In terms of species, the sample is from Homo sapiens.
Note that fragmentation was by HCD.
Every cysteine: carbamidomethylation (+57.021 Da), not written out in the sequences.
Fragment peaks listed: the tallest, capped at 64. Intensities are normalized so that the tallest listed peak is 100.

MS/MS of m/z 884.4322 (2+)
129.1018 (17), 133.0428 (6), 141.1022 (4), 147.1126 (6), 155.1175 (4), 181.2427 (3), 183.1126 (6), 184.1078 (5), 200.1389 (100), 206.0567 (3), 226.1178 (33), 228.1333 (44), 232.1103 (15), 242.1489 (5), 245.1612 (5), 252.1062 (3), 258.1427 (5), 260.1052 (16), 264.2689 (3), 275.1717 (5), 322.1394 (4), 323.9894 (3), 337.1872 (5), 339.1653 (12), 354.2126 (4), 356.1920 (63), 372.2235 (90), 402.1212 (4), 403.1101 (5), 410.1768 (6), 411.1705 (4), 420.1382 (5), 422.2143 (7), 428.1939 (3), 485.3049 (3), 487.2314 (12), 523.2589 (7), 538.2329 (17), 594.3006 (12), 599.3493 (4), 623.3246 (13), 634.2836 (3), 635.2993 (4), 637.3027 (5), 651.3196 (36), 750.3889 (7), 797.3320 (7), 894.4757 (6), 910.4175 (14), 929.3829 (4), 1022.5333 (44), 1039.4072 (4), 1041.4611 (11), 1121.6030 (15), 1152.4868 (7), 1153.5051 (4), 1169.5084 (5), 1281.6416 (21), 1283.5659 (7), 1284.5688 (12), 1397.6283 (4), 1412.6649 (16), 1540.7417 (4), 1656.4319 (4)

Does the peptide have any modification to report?
Negative.

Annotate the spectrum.
200.1389 (a2+), 372.2235 (y3+), 356.1920 (b3+), 228.1333 (b2+), 1022.5333 (y10+), 226.1178 (int. PQ), 1281.6416 (y12+), 129.1018 (y1-H2O+), 260.1052 (int. QM), 1412.6649 (y13+), 1121.6030 (y11+), 232.1103 (int. QM-CO), 487.2314 (b4+), 339.1653 (b3-NH3+), 1152.4868 (b11-NH3+), 422.2143 (int. GHNI), 1283.5659 (b12+), 894.4757 (y8+), 410.1768 (int. TGHN), 133.0428 (imm C(cam)), 147.1126 (y1+), 275.1717 (y2+), 242.1489 (int. IQ), 420.1382 (int. QMC), 1169.5084 (b11+), 258.1427 (y2-NH3+), 599.3493 (y5+), 1540.7417 (y14+), 354.2126 (y3-H2O+), 485.3049 (y4+), 252.1062 (int. HN)

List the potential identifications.
NIQMCVGATGHNIPQK
Estimated probability: 0.99

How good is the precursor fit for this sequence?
-3.3 ppm, based on a calculated m/z of 884.4351.

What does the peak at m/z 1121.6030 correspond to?
The annotation at m/z 1121.6030 is y11+, which stands for the last 11 residues (VGATGHNIPQK), charge 1+.

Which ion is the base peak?
The peak at m/z 200.1389 belongs to a2+, i.e. the first 2 residues (NI), charge 1+, minus CO.